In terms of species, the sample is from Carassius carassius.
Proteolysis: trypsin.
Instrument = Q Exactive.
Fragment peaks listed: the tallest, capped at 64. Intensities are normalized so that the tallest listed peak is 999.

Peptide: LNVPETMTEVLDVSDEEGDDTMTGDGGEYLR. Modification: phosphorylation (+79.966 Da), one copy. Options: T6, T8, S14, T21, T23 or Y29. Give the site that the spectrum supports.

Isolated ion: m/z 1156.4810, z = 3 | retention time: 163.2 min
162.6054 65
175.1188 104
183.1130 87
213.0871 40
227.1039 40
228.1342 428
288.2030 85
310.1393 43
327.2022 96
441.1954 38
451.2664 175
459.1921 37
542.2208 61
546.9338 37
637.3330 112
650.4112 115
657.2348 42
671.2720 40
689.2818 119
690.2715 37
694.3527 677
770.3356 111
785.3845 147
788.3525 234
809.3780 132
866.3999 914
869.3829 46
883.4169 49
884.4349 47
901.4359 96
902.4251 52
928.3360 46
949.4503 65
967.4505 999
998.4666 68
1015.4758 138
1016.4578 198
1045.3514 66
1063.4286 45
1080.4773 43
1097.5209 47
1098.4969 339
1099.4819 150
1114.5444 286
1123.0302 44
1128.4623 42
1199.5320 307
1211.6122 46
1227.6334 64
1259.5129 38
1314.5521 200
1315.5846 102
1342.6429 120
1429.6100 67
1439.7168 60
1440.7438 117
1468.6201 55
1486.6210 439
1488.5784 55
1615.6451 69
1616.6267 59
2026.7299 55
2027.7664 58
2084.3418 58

The modification must be on S14, not on T8, to fit b9 at 1015.4758, b10 at 1114.5444 and b12 at 1342.6429. S14 accounts for y11 at 1199.5320, y12 at 1314.5521 and y14 at 1486.6210, which T21 cannot do. Evidence: b7 at 785.3845, b9 at 1015.4758 and b10 at 1114.5444. Fits S14. Does not fit T6. LNVPETMTEVLDVS[+79.9663]DEEGDDTMTGDGGEYLR, with S14 as the site.

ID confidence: high
Fragment ions:
967.45: y9
866.40: y8
694.35: y6
1486.62: y14
228.13: b2
1098.50: y10
1199.53: y11
1114.54: b10
1314.55: y12
451.27: y3
785.38: b7
1015.48: b9
809.38: y7
1342.64: b12
689.28: internal-PETMTE
637.33: y5
175.12: y1
327.20: b3
288.20: y2
1615.65: y15
1429.61: y13
949.45: y9-H2O
1227.63: b11
2026.73: y18
1468.62: y14-H2O
1097.52: b10-NH3
1080.48: y10-H2O
1128.46: y21-H3PO4²⁺
227.10: internal-PE
459.19: internal-PETM